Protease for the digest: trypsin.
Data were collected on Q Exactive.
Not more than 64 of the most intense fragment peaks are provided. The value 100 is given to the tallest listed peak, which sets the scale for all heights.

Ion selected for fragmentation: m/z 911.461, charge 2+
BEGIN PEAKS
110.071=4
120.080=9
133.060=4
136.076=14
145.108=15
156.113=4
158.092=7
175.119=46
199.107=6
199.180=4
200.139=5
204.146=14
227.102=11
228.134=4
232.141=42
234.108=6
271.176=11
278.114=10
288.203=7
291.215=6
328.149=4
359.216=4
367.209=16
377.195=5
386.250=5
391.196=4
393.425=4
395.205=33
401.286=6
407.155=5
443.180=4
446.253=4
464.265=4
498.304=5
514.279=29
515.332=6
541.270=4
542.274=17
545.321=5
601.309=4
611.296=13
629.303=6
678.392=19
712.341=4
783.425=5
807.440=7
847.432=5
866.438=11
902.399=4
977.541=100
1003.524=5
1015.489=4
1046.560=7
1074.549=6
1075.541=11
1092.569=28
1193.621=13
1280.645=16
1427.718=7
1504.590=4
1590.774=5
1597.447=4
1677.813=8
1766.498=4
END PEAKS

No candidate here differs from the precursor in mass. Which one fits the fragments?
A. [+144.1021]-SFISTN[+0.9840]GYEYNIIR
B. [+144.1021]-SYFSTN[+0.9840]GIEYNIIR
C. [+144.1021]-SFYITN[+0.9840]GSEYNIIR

Option B. The b and y ion matches total 9 for A, 18 for B and 11 for C.

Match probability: 99%
Ions assigned:
mz,ion
120.080,imm F
136.076,imm Y
145.108,tag ion
158.092,y1-NH3
175.119,y1
200.139,internal NI-CO
204.146,a1
228.134,internal NI
232.141,b1
271.176,y2-NH3
278.114,internal YN
288.203,y2
367.209,a2
377.195,b2-H2O
391.196,internal YNI
395.205,b2
401.286,y3
407.155,internal EYN
498.304,y4-NH3
514.279,a3
515.332,y4
542.274,b3
601.309,a4
611.296,b4-H2O
629.303,b4
678.392,y5
712.341,b5-H2O
807.440,y6
902.399,b7
977.541,y8
1015.489,b8
1074.549,y9-H2O
1075.541,y9-NH3
1092.569,y9
1193.621,y10
1280.645,y11
1427.718,y12
1590.774,y13